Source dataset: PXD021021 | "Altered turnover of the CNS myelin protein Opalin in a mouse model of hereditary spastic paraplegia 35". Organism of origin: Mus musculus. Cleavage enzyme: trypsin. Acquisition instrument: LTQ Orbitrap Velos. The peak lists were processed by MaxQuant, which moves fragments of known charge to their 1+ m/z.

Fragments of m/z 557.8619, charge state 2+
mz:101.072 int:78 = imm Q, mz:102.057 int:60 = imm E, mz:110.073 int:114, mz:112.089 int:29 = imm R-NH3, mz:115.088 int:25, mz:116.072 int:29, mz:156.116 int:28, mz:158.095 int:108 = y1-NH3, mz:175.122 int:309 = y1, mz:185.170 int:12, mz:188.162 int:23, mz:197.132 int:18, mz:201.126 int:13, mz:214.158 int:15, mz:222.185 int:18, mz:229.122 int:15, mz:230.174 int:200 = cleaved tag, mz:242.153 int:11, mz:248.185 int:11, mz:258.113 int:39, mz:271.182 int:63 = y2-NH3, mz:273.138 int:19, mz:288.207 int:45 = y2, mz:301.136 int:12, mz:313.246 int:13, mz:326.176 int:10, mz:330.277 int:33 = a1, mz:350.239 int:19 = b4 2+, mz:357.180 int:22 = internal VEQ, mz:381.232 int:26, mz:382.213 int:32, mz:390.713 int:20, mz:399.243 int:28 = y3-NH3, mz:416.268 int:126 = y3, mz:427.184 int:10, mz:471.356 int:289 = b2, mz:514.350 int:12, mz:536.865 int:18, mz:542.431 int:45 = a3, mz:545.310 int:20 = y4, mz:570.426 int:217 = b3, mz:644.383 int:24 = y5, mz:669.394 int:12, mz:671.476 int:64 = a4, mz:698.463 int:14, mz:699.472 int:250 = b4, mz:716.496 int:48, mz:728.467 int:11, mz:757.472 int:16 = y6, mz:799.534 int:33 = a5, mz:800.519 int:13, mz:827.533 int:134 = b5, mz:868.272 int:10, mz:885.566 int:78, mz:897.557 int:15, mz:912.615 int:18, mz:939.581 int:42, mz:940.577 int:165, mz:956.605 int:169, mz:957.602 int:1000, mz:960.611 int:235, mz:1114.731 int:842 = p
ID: K(tmt)LVEQLR [moderate]; or (tmt)-KLVEQLR [very weak]
Observed mass: 1113.709 Da